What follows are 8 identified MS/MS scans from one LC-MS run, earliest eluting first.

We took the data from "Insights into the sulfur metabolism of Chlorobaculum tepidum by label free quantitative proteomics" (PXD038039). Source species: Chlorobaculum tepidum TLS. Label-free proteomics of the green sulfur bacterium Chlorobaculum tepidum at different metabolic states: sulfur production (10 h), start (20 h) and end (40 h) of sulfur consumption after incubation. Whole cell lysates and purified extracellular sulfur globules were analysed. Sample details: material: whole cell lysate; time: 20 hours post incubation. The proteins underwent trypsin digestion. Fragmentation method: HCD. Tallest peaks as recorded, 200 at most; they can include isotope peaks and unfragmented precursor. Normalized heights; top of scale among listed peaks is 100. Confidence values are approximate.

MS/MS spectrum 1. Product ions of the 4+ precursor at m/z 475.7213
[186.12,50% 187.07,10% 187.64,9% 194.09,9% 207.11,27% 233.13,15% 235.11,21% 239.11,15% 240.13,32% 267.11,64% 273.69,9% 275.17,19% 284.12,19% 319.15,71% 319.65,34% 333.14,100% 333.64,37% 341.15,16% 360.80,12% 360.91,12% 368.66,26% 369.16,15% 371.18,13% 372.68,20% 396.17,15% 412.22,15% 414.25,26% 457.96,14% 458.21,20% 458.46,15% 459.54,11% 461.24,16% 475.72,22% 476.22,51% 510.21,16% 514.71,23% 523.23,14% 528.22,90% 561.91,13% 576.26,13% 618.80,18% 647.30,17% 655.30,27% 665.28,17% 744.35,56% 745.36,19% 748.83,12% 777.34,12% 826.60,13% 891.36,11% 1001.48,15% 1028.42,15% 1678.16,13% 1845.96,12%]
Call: HEFGGHAYEKPGEGEGKA [near certain, 99%]
PTMs: none; Molecular formula: C83H118N24O28; Precursor error: +0.7 ppm; Organism: Chlorobaculum tepidum; Stretches of unproven order: H1-E2, F3-G5, G12-E13, G16-A18
Assignments: 186.12 [internal-GK], 187.07 [internal-GE], 207.11 [internal-AY-CO], 235.11 [internal-AY], 239.11 [a2], 267.11 [b2], 275.17 [y3], 284.12 [internal-PGE], 333.14 [b6 2+], 333.64 [b6 2+ isotope], 341.15 [internal-PGEG], 368.66 [b7 2+], 369.16 [b7 2+ isotope], 372.68 [y8 2+], 396.17 [b3-H2O], 412.22 [internal-EKPG], 458.21 [y13 3+], 461.24 [y5], 475.72 [parent 4+], 510.21 [b5-H2O], 514.71 [b9 2+], 528.22 [b5], 647.30 [y7], 665.28 [b6], 744.35 [y8], 745.36 [y8 isotope], 748.83 [b14 2+], 1001.48 [y10], 1028.42 [b9]

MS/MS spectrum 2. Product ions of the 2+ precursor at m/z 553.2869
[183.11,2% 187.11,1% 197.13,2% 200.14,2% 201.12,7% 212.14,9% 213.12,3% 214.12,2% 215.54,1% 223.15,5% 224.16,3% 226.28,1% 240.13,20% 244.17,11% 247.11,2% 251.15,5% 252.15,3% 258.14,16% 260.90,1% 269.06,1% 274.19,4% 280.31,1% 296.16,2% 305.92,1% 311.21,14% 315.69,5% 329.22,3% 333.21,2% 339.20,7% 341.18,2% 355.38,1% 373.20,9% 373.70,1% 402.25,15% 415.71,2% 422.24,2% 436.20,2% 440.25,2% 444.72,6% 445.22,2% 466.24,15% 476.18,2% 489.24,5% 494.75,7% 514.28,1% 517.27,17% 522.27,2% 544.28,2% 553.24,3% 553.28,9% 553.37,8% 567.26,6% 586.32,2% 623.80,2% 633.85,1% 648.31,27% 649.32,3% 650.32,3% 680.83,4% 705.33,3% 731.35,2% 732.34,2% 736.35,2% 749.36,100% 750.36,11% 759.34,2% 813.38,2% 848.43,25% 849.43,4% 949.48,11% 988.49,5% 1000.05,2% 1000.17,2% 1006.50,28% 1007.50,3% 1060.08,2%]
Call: VGTVTMDQVR [near certain, 99%]
PTMs: none; Molecular formula: C45H80N14O16S; Precursor error: -0.4 ppm; Organism: Chlorobaculum tepidum; Stretches of unproven order: V9-R10
Assignments: 183.11 [internal-TV-H2O], 201.12 [internal-TV], 240.13 [b3-H2O], 258.14 [b3], 274.19 [y2], 339.20 [b4-H2O], 402.25 [y3], 415.71 [y7-H2O 2+], 440.25 [b5-H2O], 466.24 [y8-H2O 2+], 476.18 [internal-TMDQ], 494.75 [y9-H2O 2+], 517.27 [y4], 544.28 [parent-H2O 2+], 648.31 [y5], 649.32 [y5 isotope], 731.35 [y6-H2O], 732.34 [y6-NH3], 749.36 [y6], 750.36 [y6 isotope], 848.43 [y7], 849.43 [y7 isotope], 949.48 [y8], 988.49 [y9-H2O], 1006.50 [y9], 1007.50 [y9 isotope]

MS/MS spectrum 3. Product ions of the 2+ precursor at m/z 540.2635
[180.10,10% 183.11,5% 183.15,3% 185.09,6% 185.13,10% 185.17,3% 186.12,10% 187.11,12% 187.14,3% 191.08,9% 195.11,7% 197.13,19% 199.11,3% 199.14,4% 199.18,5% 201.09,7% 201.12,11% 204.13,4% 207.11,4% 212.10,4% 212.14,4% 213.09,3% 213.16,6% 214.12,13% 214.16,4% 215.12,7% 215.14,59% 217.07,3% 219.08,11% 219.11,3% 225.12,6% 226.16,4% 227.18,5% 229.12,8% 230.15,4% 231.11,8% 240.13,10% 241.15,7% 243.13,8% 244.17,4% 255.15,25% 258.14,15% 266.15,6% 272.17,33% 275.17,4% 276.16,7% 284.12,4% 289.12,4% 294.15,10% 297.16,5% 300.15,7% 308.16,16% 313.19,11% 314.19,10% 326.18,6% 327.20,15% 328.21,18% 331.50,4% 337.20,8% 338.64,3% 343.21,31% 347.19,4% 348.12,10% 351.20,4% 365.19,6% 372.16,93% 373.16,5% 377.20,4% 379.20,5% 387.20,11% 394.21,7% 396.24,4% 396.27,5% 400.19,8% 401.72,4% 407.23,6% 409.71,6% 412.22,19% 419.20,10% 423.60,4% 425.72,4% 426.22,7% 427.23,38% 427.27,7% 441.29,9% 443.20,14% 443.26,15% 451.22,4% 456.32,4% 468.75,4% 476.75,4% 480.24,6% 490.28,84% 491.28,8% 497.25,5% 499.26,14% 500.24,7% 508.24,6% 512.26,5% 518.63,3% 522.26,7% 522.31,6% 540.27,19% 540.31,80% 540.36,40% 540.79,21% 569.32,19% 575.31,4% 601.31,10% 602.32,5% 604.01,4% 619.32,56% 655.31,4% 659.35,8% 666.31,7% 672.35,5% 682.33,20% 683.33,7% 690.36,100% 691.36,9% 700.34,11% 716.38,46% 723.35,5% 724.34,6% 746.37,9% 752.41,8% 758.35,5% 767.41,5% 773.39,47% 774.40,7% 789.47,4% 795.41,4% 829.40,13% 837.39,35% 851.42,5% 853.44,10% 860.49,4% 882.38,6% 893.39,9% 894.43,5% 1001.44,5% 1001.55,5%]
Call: EIM(ox)AEFAPR [near certain, 99%]
PTMs: oxidation on M3; Molecular formula: C47H74N12O15S; Precursor error: +0.7 ppm; Organism: Chlorobaculum tepidum; Stretches of unproven order: E1-I2, P8-R9
Assignments: 191.08 [internal-M(ox)A-CO], 201.09 [internal-AE], 215.14 [a2], 219.08 [internal-M(ox)A], 219.11 [internal-FA], 225.12 [b2-H2O], 243.13 [b2], 255.15 [y2-NH3], 272.17 [y2], 326.18 [y3-NH3], 343.21 [y3], 348.12 [internal-M(ox)AE], 372.16 [b3-H2O], 373.16 [b3-H2O isotope], 387.20 [y7-CH4SO 2+], 419.20 [y7 2+], 443.20 [b4-H2O], 490.28 [y4], 491.28 [y4 isotope], 601.31 [y5-H2O], 619.32 [y5], 672.35 [y6-H2O], 690.36 [y6], 691.36 [y6 isotope], 773.39 [y7-CH4SO], 774.40 [y7-CH4SO isotope], 837.39 [y7]

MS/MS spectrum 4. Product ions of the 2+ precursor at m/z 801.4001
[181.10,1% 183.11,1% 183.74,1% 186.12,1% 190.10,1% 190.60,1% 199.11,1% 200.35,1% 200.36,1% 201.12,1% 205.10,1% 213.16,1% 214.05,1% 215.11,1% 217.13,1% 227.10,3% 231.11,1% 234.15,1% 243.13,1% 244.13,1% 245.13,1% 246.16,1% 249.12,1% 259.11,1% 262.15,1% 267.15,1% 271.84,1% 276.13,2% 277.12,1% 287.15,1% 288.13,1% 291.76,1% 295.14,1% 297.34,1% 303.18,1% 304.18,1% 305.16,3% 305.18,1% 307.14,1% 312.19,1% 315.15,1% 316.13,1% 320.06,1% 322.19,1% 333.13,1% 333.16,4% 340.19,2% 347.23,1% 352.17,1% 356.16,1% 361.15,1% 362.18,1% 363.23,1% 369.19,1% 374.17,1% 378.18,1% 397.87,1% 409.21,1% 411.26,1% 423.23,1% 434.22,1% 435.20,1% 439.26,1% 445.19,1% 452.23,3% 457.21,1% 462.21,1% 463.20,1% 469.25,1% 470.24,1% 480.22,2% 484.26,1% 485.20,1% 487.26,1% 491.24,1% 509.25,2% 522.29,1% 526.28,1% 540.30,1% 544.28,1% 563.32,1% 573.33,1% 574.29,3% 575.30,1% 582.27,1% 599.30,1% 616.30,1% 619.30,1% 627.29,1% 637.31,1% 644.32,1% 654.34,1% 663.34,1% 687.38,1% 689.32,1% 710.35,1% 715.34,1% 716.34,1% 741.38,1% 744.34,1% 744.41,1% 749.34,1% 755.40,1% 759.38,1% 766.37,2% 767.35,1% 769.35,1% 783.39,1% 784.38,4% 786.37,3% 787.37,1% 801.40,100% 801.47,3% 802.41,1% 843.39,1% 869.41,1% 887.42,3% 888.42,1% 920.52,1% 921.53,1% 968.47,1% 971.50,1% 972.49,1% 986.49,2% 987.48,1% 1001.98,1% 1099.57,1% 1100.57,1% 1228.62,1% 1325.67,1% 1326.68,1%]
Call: EFPELVTPDSPSQR [very likely, 90%]
PTMs: none; Molecular formula: C70H108N18O25; Precursor error: +7.7 ppm; Organism: Chlorobaculum tepidum; Stretches of unproven order: E1-F2, P11-S12, Q13-R14
Assignments: 249.12 [a2], 259.11 [b2-H2O], 277.12 [b2], 303.18 [y2], 304.18 [y2 isotope], 340.19 [internal-PEL], 356.16 [b3-H2O], 374.17 [b3], 411.26 [internal-LVTP], 439.26 [internal-PELV], 469.25 [y4-H2O], 470.24 [y4-NH3], 485.20 [b4-H2O], 487.26 [y4], 540.30 [internal-PELVT], 574.29 [y5], 575.30 [y5 isotope], 616.30 [b5], 654.34 [y12-H2O 2+], 663.34 [y12 2+], 689.32 [y6], 769.35 [y7-NH3], 786.37 [y7], 787.37 [y7 isotope], 869.41 [y8-H2O], 887.42 [y8], 888.42 [y8 isotope], 968.47 [y9-H2O], 986.49 [y9], 1099.57 [y10], 1100.57 [y10 isotope], 1228.62 [y11], 1325.67 [y12], 1326.68 [y12 isotope]

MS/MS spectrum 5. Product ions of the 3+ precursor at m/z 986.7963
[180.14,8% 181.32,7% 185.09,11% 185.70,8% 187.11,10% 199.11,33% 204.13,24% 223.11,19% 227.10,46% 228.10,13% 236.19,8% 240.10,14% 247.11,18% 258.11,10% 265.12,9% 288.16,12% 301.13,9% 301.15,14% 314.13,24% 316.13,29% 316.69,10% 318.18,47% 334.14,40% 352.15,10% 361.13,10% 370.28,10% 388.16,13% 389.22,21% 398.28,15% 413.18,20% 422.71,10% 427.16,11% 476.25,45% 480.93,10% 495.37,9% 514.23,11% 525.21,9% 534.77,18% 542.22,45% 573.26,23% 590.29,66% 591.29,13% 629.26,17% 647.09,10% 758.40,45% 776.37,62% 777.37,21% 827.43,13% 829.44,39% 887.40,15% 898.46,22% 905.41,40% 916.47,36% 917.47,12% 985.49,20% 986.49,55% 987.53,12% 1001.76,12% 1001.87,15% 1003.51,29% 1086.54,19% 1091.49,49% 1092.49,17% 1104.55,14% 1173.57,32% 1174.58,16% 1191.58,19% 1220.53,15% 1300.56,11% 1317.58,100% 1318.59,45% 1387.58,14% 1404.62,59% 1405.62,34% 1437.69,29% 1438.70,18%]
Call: KVGISSADASSTSYTVSPEWEWNSANGK [near certain, 99%]
PTMs: none; Molecular formula: C128H192N34O47; Precursor error: -0.3 ppm; Organism: Chlorobaculum tepidum; Stretches of unproven order: K1-I4, S5-D8, Y14-V16, G27-K28
Assignments: 185.09 [internal-SP], 187.11 [y2-NH3], 199.11 [internal-PE-CO], 204.13 [y2], 227.10 [internal-PE], 247.11 [internal-YT-H2O], 258.11 [internal-ADA], 265.12 [internal-YT], 288.16 [internal-ISS], 301.13 [internal-WN], 301.15 [y3-NH3], 314.13 [internal-SPE], 316.13 [internal-EW], 318.18 [y3], 334.14 [internal-TSY-H2O], 352.15 [internal-TSY], 361.13 [internal-SSAD], 370.28 [a4], 388.16 [internal-WNS], 389.22 [y4], 398.28 [b4], 413.18 [internal-PEW], 476.25 [y5], 542.22 [internal-PEWE], 573.26 [y6-NH3], 590.29 [y6], 591.29 [y6 isotope], 758.40 [b8], 776.37 [y7], 777.37 [y7 isotope], 829.44 [b9], 887.40 [y8-H2O], 898.46 [b10-H2O], 905.41 [y8], 916.47 [b10], 917.47 [b10 isotope], 1003.51 [b11], 1086.54 [b12-H2O], 1091.49 [y9], 1092.49 [y9 isotope], 1104.55 [b12], 1173.57 [b13-H2O], 1174.58 [b13-H2O isotope], 1191.58 [b13], 1220.53 [y10], 1300.56 [y11-NH3], 1317.58 [y11], 1318.59 [y11 isotope], 1387.58 [y12-NH3], 1404.62 [y12], 1405.62 [y12 isotope], 1437.69 [b15-H2O], 1438.70 [b15-H2O isotope]

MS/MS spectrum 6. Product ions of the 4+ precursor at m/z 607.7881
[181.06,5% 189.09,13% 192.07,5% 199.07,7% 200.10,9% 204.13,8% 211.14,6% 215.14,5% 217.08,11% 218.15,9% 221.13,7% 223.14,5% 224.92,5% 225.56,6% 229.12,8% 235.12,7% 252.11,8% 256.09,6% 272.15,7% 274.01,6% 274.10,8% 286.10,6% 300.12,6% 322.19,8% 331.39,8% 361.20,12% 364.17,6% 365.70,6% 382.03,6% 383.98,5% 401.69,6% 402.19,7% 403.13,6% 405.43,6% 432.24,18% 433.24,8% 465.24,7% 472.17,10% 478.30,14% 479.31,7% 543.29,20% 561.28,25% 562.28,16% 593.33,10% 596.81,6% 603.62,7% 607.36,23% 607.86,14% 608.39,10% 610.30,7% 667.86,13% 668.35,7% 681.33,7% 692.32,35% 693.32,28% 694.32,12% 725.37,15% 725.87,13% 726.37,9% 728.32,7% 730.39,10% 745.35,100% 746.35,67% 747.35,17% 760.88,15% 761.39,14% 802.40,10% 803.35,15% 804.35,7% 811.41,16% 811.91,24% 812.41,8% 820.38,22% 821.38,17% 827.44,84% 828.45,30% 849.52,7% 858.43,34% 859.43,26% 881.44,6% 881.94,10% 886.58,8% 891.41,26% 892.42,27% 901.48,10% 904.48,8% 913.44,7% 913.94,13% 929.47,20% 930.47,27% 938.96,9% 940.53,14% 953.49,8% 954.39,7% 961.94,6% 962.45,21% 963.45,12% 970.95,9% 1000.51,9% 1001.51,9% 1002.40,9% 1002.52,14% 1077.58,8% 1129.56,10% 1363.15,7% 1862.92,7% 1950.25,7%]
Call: AVESTDGM(ox)TADWAHLPHDFLAK [near certain, 99%]
PTMs: oxidation on M8; Molecular formula: C107H158N28O35S; Precursor error: +2.8 ppm; Organism: Chlorobaculum tepidum; Stretches of unproven order: A1-T5, G7-M8, W12-A13, F19-L20, A21-K22
Assignments: 218.15 [y2], 256.09 [internal-TDG-H2O], 274.10 [internal-TDG], 322.19 [internal-AHL], 365.70 [y6 2+], 478.30 [y4], 479.31 [y4 isotope], 593.33 [y5], 610.30 [internal-PHDFL], 667.86 [y11 2+], 668.35 [y11 2+ isotope], 681.33 [internal-PHDFLA], 725.37 [y12 2+], 725.87 [y12 2+ isotope], 726.37 [y12 2+ 2nd isotope], 730.39 [y6], 760.88 [y13 2+], 761.39 [y13 2+ isotope], 802.40 [y14-H2O 2+], 811.41 [y14 2+], 811.91 [y14 2+ isotope], 812.41 [y14 2+ 2nd isotope], 827.44 [y7], 828.45 [y7 isotope], 881.44 [y16-CH4SO 2+], 913.44 [y16 2+], 913.94 [y16 2+ isotope], 938.96 [y17-CH4SO 2+], 940.53 [y8], 961.94 [y17-H2O 2+], 970.95 [y17 2+], 1077.58 [y9]
Probably co-isolated: RGLSESDIAAQMEAWR [z=3] - 361.20 [y2], 432.24 [y3], 561.28 [y4], 692.32 [y5], 745.35 [b7], 820.38 [y6], 858.43 [b8], 891.41 [y7], 929.47 [b9], 962.45 [y8], 1000.51 [b10]

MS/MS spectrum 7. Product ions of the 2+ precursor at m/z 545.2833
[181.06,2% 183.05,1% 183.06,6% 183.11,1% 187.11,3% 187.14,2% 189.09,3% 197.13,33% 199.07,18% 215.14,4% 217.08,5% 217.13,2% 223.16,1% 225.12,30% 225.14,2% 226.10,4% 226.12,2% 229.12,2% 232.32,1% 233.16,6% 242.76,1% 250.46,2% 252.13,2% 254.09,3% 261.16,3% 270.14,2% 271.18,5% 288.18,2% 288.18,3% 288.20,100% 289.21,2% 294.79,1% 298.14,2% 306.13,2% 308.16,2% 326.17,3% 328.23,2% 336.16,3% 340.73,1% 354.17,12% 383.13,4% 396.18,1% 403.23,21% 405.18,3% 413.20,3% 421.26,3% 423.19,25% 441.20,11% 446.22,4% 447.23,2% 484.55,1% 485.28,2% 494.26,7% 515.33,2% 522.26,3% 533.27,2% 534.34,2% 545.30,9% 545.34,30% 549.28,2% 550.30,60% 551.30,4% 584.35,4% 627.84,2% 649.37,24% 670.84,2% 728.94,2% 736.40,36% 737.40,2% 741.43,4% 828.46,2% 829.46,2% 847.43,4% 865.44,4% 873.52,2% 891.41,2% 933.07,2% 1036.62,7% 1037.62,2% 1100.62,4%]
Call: (pyro)-QLESVFDIR [near certain, 99%]
PTMs: cyclisation to pyroglutamate on the N-terminus; Molecular formula: C49H76N12O16; Precursor error: +1.7 ppm; Organism: Chlorobaculum tepidum; Stretches of unproven order: Q1-L2, I8-R9
Assignments: 187.11 [internal-SV], 189.09 [internal-ES-CO], 197.13 [a2], 199.07 [internal-ES-H2O], 217.08 [internal-ES], 225.12 [b2], 229.12 [internal-DI], 271.18 [y2-NH3], 288.20 [y2], 289.21 [y2 isotope], 326.17 [a3], 336.16 [b3-H2O], 354.17 [b3], 403.23 [y3], 413.20 [a4], 423.19 [b4-H2O], 441.20 [b4], 522.26 [b5-H2O], 533.27 [y4-NH3], 550.30 [y4], 551.30 [y4 isotope], 649.37 [y5], 736.40 [y6], 737.40 [y6 isotope], 847.43 [y7-H2O], 865.44 [y7]

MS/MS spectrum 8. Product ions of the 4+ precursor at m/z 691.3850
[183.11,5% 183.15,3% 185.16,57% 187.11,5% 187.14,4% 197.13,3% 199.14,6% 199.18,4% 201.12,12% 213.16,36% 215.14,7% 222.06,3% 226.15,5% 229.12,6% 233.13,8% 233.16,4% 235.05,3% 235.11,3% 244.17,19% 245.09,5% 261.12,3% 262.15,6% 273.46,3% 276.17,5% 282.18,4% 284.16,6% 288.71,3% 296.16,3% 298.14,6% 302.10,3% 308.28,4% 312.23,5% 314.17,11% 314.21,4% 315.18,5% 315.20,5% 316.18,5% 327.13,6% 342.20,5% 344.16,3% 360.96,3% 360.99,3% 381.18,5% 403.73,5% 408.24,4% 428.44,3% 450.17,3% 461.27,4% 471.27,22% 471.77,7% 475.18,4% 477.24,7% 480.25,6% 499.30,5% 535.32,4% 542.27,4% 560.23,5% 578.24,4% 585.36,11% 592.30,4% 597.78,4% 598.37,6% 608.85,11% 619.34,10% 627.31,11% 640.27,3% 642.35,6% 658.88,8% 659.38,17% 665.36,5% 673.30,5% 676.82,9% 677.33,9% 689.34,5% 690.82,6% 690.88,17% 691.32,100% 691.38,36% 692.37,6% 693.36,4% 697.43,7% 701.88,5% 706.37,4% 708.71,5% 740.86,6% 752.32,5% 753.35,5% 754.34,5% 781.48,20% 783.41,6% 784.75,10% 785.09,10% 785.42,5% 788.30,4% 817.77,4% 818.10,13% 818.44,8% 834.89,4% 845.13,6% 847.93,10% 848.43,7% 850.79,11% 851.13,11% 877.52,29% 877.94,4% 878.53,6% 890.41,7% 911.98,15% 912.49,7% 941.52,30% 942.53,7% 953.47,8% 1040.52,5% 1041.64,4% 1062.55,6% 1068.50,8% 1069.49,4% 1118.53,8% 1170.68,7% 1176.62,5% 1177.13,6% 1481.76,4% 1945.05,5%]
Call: LVVVDISTIKEYADFKPM(ox)VVINPR [near certain, 99%]
PTMs: oxidation on M18; Molecular formula: C127H208N30O36S; Precursor error: +0.7 ppm; Organism: Chlorobaculum tepidum; Stretches of unproven order: L1-V2, D5-I6, S7-I9, A13-D14, P17-M18, I21-R24
Assignments: 185.16 [a2], 213.16 [b2], 312.23 [b3], 314.17 [internal-VVD], 315.18 [internal-VVD isotope], 344.16 [internal-PM(ox)V], 471.27 [y8 2+], 471.77 [y8 2+ isotope], 499.30 [y4], 535.32 [y9 2+], 598.37 [y5], 608.85 [y10 2+], 691.38 [parent 4+], 697.43 [y6], 701.88 [y12 2+], 708.71 [y18 3+], 783.41 [y13 2+], 784.75 [y20 3+], 785.09 [y20 3+ isotope], 785.42 [y20 3+ 2nd isotope], 817.77 [y21 3+], 818.10 [y21 3+ isotope], 818.44 [y21 3+ 2nd isotope], 847.93 [y14 2+], 848.43 [y14 2+ isotope], 850.79 [y22 3+], 851.13 [y22 3+ isotope], 877.52 [y8-CH4SO], 878.53 [y8-CH4SO isotope], 911.98 [y15 2+], 912.49 [y15 2+ isotope], 941.52 [y8], 942.53 [y8 isotope], 1062.55 [y18 2+], 1176.62 [y20 2+], 1177.13 [y20 2+ isotope]
Probably co-isolated: LVEFLPVPVIEK [z=2] - 342.20 [b3], 585.36 [y5], 781.48 [y7], 1041.64 [y9], 1170.68 [y10]